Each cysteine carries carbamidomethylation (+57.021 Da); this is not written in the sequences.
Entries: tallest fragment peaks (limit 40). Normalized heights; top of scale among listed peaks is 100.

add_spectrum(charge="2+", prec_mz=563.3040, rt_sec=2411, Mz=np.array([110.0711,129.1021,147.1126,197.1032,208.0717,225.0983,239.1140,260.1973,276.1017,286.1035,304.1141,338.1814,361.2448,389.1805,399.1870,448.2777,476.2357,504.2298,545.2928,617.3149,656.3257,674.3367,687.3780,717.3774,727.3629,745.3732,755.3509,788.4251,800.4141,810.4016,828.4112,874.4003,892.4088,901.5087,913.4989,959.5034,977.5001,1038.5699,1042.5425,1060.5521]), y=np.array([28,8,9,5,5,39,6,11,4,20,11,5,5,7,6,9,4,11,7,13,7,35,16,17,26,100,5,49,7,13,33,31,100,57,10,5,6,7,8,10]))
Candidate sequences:
  SHLTGEVINR, probable
Modifications: none
Theoretical neutral mass: 1124.5938 Da
Explained intensity: 27%
Backbone bonds with an ion: 4 of 9
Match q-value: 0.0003
Neutral mass: 1124.593 Da
Labelled peaks: 687.3780: y6, 788.4251: y7, 901.5087: y8, 1038.5699: y9, 225.0983: b2, 338.1814: b3, 197.1032: a2, 110.0711: imm H

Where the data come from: Digestion protease: trypsin. Measurements were performed with Orbitrap Exploris 480 as the instrument.